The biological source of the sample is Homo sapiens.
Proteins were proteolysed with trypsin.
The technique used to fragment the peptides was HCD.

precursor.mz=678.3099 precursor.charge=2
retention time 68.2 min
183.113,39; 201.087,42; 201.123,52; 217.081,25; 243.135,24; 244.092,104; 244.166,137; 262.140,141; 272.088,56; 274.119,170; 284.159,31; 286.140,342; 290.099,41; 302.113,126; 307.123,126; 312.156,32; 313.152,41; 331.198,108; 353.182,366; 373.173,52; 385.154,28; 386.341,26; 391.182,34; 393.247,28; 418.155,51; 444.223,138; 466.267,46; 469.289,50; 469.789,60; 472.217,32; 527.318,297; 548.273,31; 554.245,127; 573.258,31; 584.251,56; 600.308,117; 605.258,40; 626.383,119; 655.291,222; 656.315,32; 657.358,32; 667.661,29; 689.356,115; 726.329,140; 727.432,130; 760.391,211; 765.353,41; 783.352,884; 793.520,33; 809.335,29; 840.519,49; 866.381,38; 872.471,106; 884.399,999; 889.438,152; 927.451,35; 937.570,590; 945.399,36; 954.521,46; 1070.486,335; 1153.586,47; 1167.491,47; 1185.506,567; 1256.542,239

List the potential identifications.
1. VADWTGATYQ[Deamidated]DK (0.99)

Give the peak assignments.
262.140  y2
274.119  DW-CO internal
286.140  b3
302.113  DW internal
373.173  y3-H2O
391.182  y3
444.223  a4
472.217  b4
554.245  y4
584.251  y10-H2O(2+)
655.291  y5
726.329  y6
783.352  y7
866.381  y8-H2O
884.399  y8
1070.486  y9
1167.491  y10-H2O
1185.506  y10
1256.542  y11

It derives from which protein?
Eukaryotic translation initiation factor 3 subunit D (EIF3D, O15371), residues 42 to 53.